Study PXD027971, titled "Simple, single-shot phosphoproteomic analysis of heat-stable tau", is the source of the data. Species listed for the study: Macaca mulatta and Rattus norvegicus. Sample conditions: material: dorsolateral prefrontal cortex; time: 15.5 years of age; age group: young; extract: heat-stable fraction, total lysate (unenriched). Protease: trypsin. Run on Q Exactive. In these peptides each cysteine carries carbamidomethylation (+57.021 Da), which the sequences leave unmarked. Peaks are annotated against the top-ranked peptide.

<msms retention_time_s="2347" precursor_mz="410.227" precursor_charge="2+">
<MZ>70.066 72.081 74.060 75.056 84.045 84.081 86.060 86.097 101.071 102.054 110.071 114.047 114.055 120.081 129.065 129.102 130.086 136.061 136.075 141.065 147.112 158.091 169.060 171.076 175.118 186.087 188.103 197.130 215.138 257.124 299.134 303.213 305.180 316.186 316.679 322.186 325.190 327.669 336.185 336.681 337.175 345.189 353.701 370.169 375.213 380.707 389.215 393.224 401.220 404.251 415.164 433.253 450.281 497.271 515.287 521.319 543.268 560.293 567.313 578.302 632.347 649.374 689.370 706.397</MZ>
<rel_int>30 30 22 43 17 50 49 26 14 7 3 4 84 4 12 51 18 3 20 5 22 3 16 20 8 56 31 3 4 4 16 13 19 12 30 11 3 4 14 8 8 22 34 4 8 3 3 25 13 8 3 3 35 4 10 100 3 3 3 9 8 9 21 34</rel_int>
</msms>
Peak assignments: 147.112 = y1 +K | 303.213 = y2 +R | 450.281 = y3 +F | 521.319 = y4 +A | 649.374 = y5 +Q | 325.190 = y5++ | 706.397 = y6 +G | 353.701 = y6++ | 114.055 = b1 +[+42.0106]-A | 171.076 = b2 +G | 299.134 = b3 +Q | 370.169 = b4 +A | 337.175 = b6++ +FR | 129.102 = y1-H2O | 130.086 = y1-NH3 | 433.253 = y3-NH3 | 632.347 = y5-NH3 | 316.679 = y5-NH3++ | 689.370 = y6-NH3 | 345.189 = y6-NH3++ | 86.060 = a1 | 401.220 = prec-H2O++ | 158.091 = GQ-CO internal | 186.087 = GQ internal | 257.124 = GQA internal | 375.213 = AFR internal | 84.045 = Q-NH3 immonium | 84.081 = K-NH3 immonium | 101.071 = Q immonium | 120.081 = F immonium
Leading candidate: [+42.0106]-AGQAFRK
Conf.: 99%
Modified residues: acetylation on the N-terminus; Theoretical neutral mass: 818.4399 Da; Precursor neutral mass: 818.439 Da